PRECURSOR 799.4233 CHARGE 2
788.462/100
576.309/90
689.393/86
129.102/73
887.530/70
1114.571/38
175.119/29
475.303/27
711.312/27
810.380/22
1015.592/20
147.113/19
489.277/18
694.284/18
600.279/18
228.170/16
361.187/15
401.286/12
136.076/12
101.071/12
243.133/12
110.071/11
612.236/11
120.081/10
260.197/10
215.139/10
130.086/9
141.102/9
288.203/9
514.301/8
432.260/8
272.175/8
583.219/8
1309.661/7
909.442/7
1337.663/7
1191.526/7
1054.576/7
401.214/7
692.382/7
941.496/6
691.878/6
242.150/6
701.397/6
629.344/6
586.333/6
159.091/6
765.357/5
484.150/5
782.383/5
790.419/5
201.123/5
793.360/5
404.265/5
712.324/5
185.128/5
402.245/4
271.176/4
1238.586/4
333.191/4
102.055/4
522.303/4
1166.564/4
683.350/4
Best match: VKGFC[Trioxidation]QVVISSNLR (0.80) / KVGFC[Trioxidation]QVVISSNLR (0.10)
Peak identities (top candidate):
mz,ion
175.119,y1
288.203,y2
402.245,y3
489.277,y4
576.309,y5
689.393,y6
788.462,y7
887.530,y8
1015.592,y9
228.170,b2
432.260,b4
711.312,b6
810.380,b7
909.442,b8
271.176,y2-NH3
694.284,b6-NH3
793.360,b7-NH3
404.265,a4
782.383,a7
790.419,precursor-H2O++
201.123,internal IS
333.191,internal KGF
484.150,internal GFC[Trioxidation]Q
101.071,Q immonium
120.081,F immonium

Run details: The material is from Mus musculus. The sample: genotype: wild type; material: forebrain; extract: integral membrane fraction (carbonate-extracted); time: adult. The digest was prepared with trypsin.